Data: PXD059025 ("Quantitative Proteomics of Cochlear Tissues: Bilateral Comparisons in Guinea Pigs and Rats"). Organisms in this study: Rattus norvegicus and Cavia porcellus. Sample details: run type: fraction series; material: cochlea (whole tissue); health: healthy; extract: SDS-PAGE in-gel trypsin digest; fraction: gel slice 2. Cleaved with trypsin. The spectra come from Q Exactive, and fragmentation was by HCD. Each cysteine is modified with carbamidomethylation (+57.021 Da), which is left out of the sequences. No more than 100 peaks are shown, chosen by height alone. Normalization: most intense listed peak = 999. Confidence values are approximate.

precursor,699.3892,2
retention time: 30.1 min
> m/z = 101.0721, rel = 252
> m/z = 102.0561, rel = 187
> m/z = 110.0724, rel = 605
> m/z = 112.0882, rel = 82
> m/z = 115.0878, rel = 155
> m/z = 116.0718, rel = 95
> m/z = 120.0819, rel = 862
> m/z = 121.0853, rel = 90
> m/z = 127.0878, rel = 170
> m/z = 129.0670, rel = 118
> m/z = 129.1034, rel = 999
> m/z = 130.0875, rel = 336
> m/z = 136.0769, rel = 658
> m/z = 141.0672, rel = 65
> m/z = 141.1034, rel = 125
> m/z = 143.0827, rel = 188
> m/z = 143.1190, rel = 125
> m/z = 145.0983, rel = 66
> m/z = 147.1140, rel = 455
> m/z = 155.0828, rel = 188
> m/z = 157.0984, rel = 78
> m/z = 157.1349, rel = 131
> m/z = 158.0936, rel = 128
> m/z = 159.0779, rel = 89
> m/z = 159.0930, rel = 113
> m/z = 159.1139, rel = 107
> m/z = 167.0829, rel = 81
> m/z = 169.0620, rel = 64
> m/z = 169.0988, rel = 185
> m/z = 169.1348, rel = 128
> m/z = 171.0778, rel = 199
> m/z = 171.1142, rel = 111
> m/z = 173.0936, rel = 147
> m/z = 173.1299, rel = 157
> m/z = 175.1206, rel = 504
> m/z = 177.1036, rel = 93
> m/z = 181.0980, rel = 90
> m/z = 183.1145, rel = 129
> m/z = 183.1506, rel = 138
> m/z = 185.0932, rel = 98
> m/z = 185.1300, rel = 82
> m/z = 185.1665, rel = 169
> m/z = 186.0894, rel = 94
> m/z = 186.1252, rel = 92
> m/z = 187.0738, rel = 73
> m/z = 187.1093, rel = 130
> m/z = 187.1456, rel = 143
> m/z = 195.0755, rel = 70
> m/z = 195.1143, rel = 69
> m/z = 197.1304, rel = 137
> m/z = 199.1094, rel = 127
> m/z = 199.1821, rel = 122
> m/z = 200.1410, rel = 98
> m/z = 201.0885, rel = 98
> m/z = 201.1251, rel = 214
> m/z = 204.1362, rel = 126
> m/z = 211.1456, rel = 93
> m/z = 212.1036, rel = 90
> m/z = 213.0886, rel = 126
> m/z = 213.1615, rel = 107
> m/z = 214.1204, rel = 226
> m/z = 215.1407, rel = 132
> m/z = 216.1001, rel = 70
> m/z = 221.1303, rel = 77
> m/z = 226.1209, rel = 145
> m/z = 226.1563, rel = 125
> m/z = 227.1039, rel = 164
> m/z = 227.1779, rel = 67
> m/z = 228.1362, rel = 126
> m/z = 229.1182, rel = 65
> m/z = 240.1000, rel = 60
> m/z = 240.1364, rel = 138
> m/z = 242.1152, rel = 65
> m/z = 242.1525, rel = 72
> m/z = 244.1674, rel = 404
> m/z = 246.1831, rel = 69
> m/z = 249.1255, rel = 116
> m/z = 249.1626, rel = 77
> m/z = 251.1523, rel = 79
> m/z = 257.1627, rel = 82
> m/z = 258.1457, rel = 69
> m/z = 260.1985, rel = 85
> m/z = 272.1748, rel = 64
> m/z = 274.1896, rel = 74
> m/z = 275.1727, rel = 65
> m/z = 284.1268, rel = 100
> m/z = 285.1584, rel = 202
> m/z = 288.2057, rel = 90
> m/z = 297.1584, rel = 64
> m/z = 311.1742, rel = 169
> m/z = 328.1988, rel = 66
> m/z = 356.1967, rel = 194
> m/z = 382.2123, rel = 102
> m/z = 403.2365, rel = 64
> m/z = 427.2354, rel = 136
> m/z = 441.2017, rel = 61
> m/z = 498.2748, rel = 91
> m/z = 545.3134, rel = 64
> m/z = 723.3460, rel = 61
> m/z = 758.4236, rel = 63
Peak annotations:
- y1 +K, 147.11
- y2 +G, 204.14
- y3 +A, 275.17
- y5 +GA, 403.24
- y7 +AA, 545.31
- y10 +AAA, 758.42
- b2 +AA, 143.08
- b3 +A, 214.12
- b4 +A, 285.16
- b5 +A, 356.20
- b6 +A, 427.24
- b7 +A, 498.27
- y1-H2O, 129.10
- y1-NH3, 130.09
- y2-NH3, 187.11
- y3-H2O, 257.16
- y3-NH3, 258.15
- y4-H2O, 328.20
- a2, 115.09
- a3, 186.13
Shortlist: {"AAAAAAAAAAAAAAGAAGK": "near certain"}
Modified residues: none; Error: +15.4 ppm; Explained intensity: 25%; Cleavages seen: 12 of 18; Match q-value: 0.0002; From protein: Solute carrier family 12 member 2 (Slc12a2, E9PTX9); Residues: 89-107; Taxon: Rattus norvegicus; Precursor neutral mass: 1396.764 Da; Stretches of unproven order: G15-A16